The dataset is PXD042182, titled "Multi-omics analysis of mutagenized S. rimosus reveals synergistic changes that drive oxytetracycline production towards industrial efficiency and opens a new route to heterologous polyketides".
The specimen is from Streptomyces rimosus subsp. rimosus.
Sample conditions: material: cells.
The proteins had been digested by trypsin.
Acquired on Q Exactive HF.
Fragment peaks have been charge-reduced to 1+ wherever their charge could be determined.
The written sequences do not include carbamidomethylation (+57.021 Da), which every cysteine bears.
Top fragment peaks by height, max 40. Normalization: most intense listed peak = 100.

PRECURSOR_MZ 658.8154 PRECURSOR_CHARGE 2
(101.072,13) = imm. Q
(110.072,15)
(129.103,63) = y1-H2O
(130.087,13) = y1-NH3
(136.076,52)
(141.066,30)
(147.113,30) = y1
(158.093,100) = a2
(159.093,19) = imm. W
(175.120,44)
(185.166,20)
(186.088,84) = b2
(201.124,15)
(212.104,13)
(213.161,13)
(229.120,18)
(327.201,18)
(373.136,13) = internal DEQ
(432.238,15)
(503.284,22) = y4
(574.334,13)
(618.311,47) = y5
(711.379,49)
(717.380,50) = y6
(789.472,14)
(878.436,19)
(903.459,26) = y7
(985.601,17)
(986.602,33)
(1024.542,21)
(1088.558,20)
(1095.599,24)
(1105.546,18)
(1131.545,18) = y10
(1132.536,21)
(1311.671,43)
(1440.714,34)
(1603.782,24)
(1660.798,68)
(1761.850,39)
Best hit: NAGGNWVDEQVK
ID confidence: almost certain
Calculated mass: 1315.6157 Da
Precursor error: +0.4 ppm
Share of listed intensity explained: 41%
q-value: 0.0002